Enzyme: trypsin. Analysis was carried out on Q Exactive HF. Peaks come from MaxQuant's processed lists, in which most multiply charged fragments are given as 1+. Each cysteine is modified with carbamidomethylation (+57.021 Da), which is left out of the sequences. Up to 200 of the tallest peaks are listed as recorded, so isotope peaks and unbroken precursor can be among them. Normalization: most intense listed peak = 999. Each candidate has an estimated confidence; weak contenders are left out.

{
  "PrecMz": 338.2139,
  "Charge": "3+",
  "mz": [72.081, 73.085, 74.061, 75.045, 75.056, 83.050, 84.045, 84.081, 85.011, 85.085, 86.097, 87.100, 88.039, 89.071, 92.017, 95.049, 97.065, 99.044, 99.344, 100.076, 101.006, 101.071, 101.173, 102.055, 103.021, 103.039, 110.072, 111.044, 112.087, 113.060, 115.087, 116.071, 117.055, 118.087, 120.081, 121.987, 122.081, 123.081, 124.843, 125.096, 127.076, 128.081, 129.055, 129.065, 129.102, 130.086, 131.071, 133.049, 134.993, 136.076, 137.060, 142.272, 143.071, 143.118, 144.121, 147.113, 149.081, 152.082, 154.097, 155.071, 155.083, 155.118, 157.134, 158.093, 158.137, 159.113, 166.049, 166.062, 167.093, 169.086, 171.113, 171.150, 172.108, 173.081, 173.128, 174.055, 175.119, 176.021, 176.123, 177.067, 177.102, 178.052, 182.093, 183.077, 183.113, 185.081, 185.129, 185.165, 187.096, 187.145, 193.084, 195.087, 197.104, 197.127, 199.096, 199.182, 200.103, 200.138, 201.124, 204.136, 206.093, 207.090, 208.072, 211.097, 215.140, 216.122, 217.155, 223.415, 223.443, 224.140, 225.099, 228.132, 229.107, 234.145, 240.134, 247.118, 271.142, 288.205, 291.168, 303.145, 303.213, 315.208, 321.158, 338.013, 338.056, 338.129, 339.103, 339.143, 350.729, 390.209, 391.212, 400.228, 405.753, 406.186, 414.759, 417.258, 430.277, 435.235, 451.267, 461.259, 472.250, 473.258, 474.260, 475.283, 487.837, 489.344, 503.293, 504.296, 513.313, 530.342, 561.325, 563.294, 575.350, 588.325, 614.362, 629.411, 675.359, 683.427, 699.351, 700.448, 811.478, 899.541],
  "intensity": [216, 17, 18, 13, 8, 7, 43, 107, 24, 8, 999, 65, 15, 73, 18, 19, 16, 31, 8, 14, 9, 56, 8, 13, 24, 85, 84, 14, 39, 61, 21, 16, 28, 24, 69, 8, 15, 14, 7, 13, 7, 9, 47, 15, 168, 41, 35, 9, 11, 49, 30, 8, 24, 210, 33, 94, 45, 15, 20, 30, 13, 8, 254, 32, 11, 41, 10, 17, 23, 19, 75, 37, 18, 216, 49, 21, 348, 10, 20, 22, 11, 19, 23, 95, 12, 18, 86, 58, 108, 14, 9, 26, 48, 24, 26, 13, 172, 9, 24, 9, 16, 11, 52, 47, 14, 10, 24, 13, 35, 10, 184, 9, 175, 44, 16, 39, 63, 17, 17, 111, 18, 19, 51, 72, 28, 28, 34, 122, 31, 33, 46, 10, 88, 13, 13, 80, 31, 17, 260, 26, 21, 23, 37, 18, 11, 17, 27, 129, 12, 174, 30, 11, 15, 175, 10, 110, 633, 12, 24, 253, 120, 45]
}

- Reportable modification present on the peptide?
  Modifications to report: none.

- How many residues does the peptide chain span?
  The peptide has 9 residues.

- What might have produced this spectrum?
  IAQAVLNKR [0.99]

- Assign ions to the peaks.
  immonium V	72.081
immonium V 13C	73.085
immonium Q-17	84.045
immonium K-17	84.081
immonium K-17 13C	85.085
immonium L/I	86.097
immonium L/I 13C	87.100
immonium Q	101.071
immonium R-17	112.087
a2	157.134
y1-17	158.093
a2 13C	158.137
y1	175.119
y1 13C	176.123
b2	185.129
AQA internal	271.142
y2	303.213
y5^2+	315.208
y6^2+	350.729
y3-17	400.228
y7^2+	414.759
y3	417.258
y4-17	513.313
y4	530.342
y5	629.411
y6-17	683.427
y6	700.448
y7-17	811.478
y8	899.541

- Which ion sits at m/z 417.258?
  That peak, m/z 417.258, is y3: the last 3 residues (NKR), charge 1+.

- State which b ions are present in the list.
  b2.

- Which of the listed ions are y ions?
  y1, y2, y3, y4, y5, y6, y7 and y8.

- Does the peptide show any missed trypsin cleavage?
  1 skipped, after K8.